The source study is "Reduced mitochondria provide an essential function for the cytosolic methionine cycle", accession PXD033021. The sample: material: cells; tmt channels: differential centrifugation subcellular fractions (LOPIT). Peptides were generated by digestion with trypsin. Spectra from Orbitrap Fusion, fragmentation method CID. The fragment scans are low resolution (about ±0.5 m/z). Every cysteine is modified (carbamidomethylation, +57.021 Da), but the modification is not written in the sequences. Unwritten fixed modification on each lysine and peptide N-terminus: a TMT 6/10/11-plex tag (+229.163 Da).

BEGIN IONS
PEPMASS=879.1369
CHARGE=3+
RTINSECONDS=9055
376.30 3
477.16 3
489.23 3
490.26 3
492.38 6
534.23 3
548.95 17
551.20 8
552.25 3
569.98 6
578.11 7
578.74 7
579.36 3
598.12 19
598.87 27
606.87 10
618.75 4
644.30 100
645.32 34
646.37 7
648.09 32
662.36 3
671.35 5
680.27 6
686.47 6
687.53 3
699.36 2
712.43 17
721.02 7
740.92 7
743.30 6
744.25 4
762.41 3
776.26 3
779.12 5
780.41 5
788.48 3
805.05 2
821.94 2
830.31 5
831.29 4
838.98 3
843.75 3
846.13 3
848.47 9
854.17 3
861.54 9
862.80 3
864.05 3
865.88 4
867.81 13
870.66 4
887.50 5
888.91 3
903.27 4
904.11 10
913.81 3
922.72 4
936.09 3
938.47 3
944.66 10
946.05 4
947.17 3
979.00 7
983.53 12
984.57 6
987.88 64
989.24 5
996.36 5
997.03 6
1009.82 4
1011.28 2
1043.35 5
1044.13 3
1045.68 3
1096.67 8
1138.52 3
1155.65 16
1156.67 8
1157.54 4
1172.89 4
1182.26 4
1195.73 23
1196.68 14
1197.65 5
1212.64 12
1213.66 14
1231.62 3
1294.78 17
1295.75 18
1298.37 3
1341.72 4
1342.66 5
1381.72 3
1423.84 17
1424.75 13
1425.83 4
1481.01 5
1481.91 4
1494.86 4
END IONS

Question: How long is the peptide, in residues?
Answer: It contains 23 residues.

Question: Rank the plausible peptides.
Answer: IEVDPAELVVEGPNGGSVPSWVR
Assignment confidence: 99%

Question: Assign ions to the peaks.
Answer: 644.30 y5, 887.50 y8, 944.66 y9, 1155.65 y11, 1212.64 y12, 606.87 y12++, 1341.72 y13, 671.35 y13++, 721.02 y14++, 686.47 b4, 983.53 b7, 1096.67 b8, 548.95 b8++, 1195.73 b9, 1294.78 b10, 648.09 b10++, 1423.84 b11, 740.92 b12++, 987.88 b18-H2O++, 645.32 y5 M+1, 687.53 b4 M+1, 984.57 b7 M+1, 1156.67 y11 M+1, 1196.68 b9 M+1, 1424.75 b11 M+1